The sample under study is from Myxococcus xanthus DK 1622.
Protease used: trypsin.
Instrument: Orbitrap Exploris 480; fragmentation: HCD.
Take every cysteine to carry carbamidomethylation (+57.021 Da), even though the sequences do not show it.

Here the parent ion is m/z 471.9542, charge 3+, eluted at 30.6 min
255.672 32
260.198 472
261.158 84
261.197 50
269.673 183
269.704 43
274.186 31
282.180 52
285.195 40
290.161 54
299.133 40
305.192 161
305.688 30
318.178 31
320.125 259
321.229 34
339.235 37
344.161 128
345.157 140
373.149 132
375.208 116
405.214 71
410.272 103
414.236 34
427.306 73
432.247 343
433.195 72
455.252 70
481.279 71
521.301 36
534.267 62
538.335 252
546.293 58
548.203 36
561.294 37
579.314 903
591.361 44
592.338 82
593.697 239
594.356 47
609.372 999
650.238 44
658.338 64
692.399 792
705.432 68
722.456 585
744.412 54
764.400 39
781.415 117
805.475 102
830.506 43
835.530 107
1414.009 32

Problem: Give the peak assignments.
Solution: y2 at 260.198, y4 at 432.247, y5 at 579.314, y5(2+) at 290.161, y6 at 692.399, y7 at 805.475, b3 at 339.235, b4 at 410.272, b5 at 538.335, b5(2+) at 269.673, b6 at 609.372, b6(2+) at 305.192, b7 at 722.456, b8 at 835.530, y4-18 at 414.236, y5-18 at 561.294, b3-18 at 321.229, b5-17 at 521.301, b5-17(2+) at 261.158, b6-18 at 591.361, b6-17 at 592.338, b7-17 at 705.432, internal-PLA at 282.180, internal-FGD at 320.125, internal-PLAQA at 481.279

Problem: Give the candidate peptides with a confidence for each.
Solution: KPLAQALLFGDLK
Confidence in the match: almost certain, 99%

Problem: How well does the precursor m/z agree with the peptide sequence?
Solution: Using the theoretical m/z of 471.9537, one obtains an error of +1.2 ppm.

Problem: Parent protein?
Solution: ATP-dependent Clp protease, ATP-binding subunit ClpA (clpA, Q1CZL2), residues 727 to 739.

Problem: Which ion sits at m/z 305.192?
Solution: m/z 305.192: b6(2+), the first 6 residues (KPLAQA), charge 2+.